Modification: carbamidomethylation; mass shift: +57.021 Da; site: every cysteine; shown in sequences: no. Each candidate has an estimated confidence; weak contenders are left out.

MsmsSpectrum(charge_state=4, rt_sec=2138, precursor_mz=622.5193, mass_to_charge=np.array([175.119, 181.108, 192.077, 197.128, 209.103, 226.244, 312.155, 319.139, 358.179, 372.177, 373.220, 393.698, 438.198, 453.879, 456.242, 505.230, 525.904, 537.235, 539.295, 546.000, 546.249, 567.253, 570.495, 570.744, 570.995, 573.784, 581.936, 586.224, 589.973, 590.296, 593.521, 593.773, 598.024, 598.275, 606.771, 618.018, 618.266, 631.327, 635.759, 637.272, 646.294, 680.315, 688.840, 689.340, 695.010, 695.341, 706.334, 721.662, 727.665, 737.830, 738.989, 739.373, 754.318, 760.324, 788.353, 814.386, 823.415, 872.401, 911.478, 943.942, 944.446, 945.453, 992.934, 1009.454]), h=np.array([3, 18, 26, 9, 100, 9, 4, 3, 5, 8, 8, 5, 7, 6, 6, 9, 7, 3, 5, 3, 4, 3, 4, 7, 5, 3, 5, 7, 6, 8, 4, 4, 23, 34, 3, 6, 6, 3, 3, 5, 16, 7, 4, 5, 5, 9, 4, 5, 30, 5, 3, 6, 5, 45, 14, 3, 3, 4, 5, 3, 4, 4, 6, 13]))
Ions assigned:
175.119: y1
181.108: a2
197.128: internal-PV
209.103: b2
312.155: internal-PVD
319.139: y5(2+)
372.177: b8-H3PO4(2+)
373.220: y3
453.879: y12(3+)
456.242: y8-H3PO4(2+)
505.230: y8(2+)
525.904: y14(3+)
539.295: y5-H3PO4
546.249: y9-NH3(2+)
570.495: y21(4+)
570.744: y21(4+)+i
570.995: y21(4+)+2i
581.936: y16(3+)
598.024: prec-H3PO4(4+)
598.275: prec-H3PO4(4+)+i
618.018: prec-H2O(4+)
618.266: prec-NH3(4+)
631.327: y12-H3PO4(2+)
637.272: y5
646.294: b7-H3PO4
680.315: y12(2+)
688.840: y13-H3PO4(2+)
689.340: y13-H3PO4(2+)+i
737.830: y13(2+)
760.324: y21(3+)
788.353: y14(2+)
814.386: b9-H3PO4
823.415: y16-H3PO4(2+)
872.401: y16(2+)
911.478: y8-H3PO4
945.453: y8-CH4SO
992.934: y19-H3PO4(2+)
1009.454: y8
Best match: AHPVDGS(+79.97)PATDGGHVPM(+15.99)KPS(+79.97)PTR - very high
Chemical formula: C98H157N31O39P2S
Bonds covered: 9 of 22
Neutral mass: 2486.048 Da
Order taken from the database: A1-H2, P3-S7, P8-A9, G12-V15, P16-K18, P19-S20, P21-T22

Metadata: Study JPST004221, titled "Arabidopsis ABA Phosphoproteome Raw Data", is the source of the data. The sample originates from Arabidopsis thaliana. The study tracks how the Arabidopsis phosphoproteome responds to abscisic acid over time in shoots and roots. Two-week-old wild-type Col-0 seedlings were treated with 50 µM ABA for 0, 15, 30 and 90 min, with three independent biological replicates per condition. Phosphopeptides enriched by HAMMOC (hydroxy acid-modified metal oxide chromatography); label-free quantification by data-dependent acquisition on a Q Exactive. The sample: strain: Col-0; genotype: wild type; material: root; treatment: abscisic acid (ABA); dose: 50 µM; time: 0 min; extract: phosphopeptide enrichment (HAMMOC). Digest: trypsin. The spectra come from Q Exactive, and fragmentation was by HCD.